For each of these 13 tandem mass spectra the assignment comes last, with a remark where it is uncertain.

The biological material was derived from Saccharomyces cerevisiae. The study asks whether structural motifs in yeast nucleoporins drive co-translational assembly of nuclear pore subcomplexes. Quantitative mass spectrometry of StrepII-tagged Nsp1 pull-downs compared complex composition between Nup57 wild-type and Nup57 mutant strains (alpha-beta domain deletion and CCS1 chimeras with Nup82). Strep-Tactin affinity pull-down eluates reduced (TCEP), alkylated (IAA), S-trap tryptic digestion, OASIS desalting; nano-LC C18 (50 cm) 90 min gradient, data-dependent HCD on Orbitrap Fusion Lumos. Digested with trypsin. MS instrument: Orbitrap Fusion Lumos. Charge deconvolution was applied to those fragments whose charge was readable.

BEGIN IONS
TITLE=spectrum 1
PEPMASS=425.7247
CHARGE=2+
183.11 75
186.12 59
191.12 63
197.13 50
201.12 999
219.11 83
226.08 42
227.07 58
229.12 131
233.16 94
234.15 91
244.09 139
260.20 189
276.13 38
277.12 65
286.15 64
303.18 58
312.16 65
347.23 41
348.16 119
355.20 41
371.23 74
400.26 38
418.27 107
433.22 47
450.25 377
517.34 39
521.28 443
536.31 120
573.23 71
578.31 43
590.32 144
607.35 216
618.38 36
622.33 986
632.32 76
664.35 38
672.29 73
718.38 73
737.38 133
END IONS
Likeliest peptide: DLTAFQR
Conf.: good, 85%
Mods: none | Formula: C37H59N11O12 | From protein: V-type proton ATPase subunit a, Golgi isoform (STV1, P37296)
Ion assignments: a2 201.12; y5 622.33; y4 521.28; y3 450.25; b2 229.12; int(AF) 219.11; b3-H2O 312.16; y2-NH3 286.15; int(AF-CO) 191.12; y2 303.18; y3-NH3 433.22; int(FQ) 276.13

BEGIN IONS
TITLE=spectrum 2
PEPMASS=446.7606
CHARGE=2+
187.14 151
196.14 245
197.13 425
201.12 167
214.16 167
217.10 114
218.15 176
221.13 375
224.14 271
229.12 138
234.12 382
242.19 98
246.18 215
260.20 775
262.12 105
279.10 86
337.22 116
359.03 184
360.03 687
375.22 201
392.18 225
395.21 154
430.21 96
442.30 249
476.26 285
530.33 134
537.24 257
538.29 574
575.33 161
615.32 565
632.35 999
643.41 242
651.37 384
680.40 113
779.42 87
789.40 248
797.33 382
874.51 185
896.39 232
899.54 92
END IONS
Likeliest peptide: QLIYDLK
Conf.: good, 90%
Mods: none | Formula: C42H69N9O12 | From protein: Glutamate synthase [NADH] (GLT1, Q12680)
Ion assignments: y2 260.20; y4 538.29; b5-H2O 615.32; y5 651.37; b2-H2O 224.14; int(IYD) 392.18; y3 375.22; a2 214.16; b3-H2O 337.22; y2-H2O 242.19

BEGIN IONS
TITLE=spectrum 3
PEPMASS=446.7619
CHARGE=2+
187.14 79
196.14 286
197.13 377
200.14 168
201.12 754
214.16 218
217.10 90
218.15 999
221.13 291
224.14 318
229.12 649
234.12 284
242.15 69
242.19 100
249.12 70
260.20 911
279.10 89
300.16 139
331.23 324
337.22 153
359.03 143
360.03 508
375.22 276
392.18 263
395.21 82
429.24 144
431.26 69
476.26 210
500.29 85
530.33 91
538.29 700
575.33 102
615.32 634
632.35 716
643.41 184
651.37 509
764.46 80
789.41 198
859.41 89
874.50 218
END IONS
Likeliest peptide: QLIYDLK
Conf.: good, 95%
Mods: none | Formula: C42H69N9O12 | From protein: Glutamate synthase [NADH] (GLT1, Q12680)
Ion assignments: y2 260.20; y4 538.29; b5-H2O 615.32; y5 651.37; b2-H2O 224.14; y3 375.22; int(IYD) 392.18; a2 214.16; b3-H2O 337.22; y2-H2O 242.19; b4-H2O 500.29; y6 764.46; b2 242.15

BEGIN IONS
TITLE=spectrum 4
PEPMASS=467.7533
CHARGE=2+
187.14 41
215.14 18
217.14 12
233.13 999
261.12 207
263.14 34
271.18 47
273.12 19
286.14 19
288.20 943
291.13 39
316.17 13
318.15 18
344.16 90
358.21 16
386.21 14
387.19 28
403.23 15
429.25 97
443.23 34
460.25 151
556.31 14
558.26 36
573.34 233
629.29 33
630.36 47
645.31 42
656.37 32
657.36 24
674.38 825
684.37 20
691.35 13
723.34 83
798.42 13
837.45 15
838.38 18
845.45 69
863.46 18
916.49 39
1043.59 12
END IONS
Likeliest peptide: not identified

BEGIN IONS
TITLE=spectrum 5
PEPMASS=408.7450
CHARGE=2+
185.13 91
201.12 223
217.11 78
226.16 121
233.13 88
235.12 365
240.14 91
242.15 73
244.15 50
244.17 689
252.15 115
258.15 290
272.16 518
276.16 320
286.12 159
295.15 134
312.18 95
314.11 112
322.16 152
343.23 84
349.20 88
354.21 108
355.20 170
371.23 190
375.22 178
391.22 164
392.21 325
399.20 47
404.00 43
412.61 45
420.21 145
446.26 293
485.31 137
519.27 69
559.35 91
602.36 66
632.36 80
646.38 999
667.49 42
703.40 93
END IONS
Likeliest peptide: AVSLAVEK
Conf.: good, 90%
Mods: none | Formula: C36H65N9O12 | From protein: T-complex protein 1 subunit eta (CCT7, P42943)
Ion assignments: y6 646.38; int(SLA) 272.16; y2 276.16; y4 446.26; b3 258.15; b4 371.23; y3 375.22; b3-H2O 240.14; y5 559.35; a4 343.23

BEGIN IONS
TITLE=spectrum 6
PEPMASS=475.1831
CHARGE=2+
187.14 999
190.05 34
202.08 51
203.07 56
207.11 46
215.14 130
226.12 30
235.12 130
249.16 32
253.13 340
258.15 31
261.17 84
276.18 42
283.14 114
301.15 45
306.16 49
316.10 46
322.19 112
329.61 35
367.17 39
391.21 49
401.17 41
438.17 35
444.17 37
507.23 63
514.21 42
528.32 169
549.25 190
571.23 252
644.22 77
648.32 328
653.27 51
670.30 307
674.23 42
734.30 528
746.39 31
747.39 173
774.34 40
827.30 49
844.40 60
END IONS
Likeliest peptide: unidentified

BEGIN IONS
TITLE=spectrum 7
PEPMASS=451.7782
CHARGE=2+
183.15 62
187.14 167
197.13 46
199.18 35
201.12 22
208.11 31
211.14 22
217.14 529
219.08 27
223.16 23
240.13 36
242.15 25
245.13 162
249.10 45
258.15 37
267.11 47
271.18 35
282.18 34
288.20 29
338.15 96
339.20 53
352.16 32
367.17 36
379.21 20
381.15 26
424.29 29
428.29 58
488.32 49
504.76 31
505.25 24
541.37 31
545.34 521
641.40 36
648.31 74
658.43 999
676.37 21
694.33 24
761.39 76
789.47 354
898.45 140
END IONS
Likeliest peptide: IMIGSILR
Conf.: good, 95%
Mods: none | Formula: C40H75N11O10S | From protein: Inner kinetochore subunit OKP1 (OKP1, P53298)
Ion assignments: y6 658.43; a2 217.14; y5 545.34; y7 789.47; b2 245.13; y4 488.32; int(IGS) 258.15; int(IGS-H2O) 240.13; y6-NH3 641.40; y2-NH3 271.18; y2 288.20; int(SI) 201.12

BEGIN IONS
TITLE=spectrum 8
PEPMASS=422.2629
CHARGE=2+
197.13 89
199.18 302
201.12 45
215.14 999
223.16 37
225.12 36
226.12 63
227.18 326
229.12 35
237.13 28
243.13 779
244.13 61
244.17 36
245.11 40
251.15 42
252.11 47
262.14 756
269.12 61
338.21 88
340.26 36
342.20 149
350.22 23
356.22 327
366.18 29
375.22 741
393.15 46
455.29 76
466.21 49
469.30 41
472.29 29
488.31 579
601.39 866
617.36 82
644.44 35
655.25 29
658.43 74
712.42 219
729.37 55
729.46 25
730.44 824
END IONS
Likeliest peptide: IEILLDK
Conf.: good, 90%
Mods: none | Formula: C39H70N8O12 | From protein: Intermembrane lipid transfer protein VPS13 (VPS13, Q07878)
Ion assignments: a2 215.14; y5 601.39; y6 730.44; b2 243.13; y2 262.14; y3 375.22; y4 488.31; b3 356.22; int(IL) 227.18; int(IL-CO) 199.18; y6-H2O 712.42; int(LLD) 342.20; b3-H2O 338.21; int(ILLD) 455.29; y2-H2O 244.13; int(LD-CO) 201.12; b4 469.30; y2-NH3 245.11; int(ILL) 340.26; b2-H2O 225.12; int(LD) 229.12

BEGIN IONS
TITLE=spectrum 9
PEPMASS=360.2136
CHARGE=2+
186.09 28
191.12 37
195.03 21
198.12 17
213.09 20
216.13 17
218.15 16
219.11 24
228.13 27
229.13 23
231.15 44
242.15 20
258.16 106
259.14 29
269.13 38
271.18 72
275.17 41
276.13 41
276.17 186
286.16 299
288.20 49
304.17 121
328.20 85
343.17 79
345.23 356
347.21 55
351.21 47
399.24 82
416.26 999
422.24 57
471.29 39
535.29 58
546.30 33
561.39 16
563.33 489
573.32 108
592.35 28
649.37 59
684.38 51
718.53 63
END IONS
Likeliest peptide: none found

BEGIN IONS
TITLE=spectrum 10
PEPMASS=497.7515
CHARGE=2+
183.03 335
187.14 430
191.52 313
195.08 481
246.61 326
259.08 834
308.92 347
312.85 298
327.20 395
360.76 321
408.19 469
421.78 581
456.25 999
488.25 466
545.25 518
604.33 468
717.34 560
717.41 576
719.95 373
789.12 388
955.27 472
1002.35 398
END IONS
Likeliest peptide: unassigned

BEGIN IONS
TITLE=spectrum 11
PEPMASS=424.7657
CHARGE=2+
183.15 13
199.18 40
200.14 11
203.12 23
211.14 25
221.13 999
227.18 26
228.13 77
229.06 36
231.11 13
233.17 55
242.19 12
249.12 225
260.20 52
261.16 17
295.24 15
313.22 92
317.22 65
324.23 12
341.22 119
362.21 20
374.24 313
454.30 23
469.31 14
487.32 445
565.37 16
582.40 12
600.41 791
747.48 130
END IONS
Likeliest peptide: TFILGGLK
Conf.: firm, 98%
Mods: none | Formula: C41H69N9O10 | From protein: Glutamate--tRNA ligase, cytoplasmic (GUS1, P46655)
Ion assignments: a2 221.13; y6 600.41; y5 487.32; y4 374.24; b2 249.12; y7 747.48; int(ILGG) 341.22; int(LGG) 228.13; y3 317.22; int(FI-CO) 233.17; y2 260.20; int(IL-CO) 199.18; int(IL) 227.18; b3 362.21; int(FI) 261.16; b2-H2O 231.11; y2-H2O 242.19

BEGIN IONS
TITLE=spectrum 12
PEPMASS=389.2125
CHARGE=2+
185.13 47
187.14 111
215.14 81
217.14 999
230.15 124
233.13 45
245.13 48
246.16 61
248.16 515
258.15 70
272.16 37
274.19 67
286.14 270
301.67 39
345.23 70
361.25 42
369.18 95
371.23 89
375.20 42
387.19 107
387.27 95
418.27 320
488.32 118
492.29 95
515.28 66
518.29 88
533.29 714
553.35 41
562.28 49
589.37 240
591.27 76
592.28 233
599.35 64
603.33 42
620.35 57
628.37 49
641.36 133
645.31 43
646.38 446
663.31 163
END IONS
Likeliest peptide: MIDGLTK
Conf.: good, 95%
Mods: none | Formula: C33H60N8O11S | From protein: RuvB-like protein 2 (RVB2, Q12464)
Ion assignments: a2 217.14; y5 533.29; y2 248.16; y6 646.38; y4 418.27; int(IDG) 286.14; y2-H2O 230.15; int(LT-CO) 187.14; int(DGLT) 387.19; int(LT) 215.14; y5-H2O^2 258.15; y5-H2O 515.28; y6-H2O 628.37; b2 245.13; y3 361.25; int(GLT) 272.16

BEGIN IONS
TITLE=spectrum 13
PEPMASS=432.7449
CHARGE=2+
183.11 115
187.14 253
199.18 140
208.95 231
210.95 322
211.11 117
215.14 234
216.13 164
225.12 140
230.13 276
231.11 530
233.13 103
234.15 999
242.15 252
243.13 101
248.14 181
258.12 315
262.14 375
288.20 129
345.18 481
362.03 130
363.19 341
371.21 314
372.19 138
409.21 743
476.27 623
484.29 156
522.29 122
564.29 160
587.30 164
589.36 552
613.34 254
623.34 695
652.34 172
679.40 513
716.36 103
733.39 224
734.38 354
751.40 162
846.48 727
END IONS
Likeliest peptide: LQTIFDK
Conf.: good, 95%
Mods: none | Formula: C40H65N9O12 | From protein: Serine/threonine-protein kinase YPK1 (YPK1, P12688)
Ion assignments: y3 409.21; y5 623.34; y2 262.14; y6-NH3 734.38; b2 242.15; y6-H2O 733.39; y6 751.40; b2-NH3 225.12; y4 522.29